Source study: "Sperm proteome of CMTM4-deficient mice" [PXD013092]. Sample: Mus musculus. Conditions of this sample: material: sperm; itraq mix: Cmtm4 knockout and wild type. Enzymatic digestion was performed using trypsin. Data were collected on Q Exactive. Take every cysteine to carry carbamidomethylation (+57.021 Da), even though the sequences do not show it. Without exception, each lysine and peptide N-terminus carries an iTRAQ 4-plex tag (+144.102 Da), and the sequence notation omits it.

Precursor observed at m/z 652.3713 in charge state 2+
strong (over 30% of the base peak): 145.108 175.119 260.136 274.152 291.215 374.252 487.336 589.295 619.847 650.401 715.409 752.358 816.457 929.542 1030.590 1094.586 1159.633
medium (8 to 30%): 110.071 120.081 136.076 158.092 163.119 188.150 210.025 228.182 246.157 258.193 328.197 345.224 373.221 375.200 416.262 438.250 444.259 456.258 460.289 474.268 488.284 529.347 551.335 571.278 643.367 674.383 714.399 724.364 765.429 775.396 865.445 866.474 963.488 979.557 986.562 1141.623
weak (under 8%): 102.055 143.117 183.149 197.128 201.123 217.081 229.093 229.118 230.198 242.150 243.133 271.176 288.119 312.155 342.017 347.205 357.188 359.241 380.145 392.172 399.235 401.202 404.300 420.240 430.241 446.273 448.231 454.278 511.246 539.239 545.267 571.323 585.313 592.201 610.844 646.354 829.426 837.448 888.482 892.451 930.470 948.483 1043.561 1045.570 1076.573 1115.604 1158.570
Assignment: ETLTGELAGLR (0.99)
Modifications: only the fixed ones
Molecular formula: C53[13C]3H98N15[15N]O19
Calculated mass: 1302.7265 Da
Error: +1.2 ppm
Protein: Rootletin (Crocc, Q8CJ40)
Residues: 943-953
Neutral mass: 1302.728 Da
Residues whose order the peaks leave open: G9-L10
What each peak is:
| m/z | ion |
|---|---|
| 102.06 | immonium E |
| 145.11 | whole tag |
| 158.09 | y1-NH3 |
| 175.12 | y1 |
| 242.15 | int(LAG) |
| 246.16 | a1 |
| 271.18 | y2-NH3 |
| 274.15 | b1 |
| 288.12 | int(TGE) |
| 328.20 | y3-NH3 |
| 345.22 | y3 |
| 347.21 | a2 |
| 357.19 | b2-H2O |
| 375.20 | b2 |
| 399.24 | y4-NH3 |
| 401.20 | int(LTGE) |
| 416.26 | y4 |
| 460.29 | a3 |
| 488.28 | b3 |
| 529.35 | y5 |
| 571.32 | b4-H2O |
| 643.37 | precursor-H2O++ |
| 646.35 | b5 |
| 715.41 | y7 |
| 775.40 | b6 |
| 816.46 | y8 |
| 888.48 | b7 |
| 929.54 | y9 |
| 1030.59 | y10 |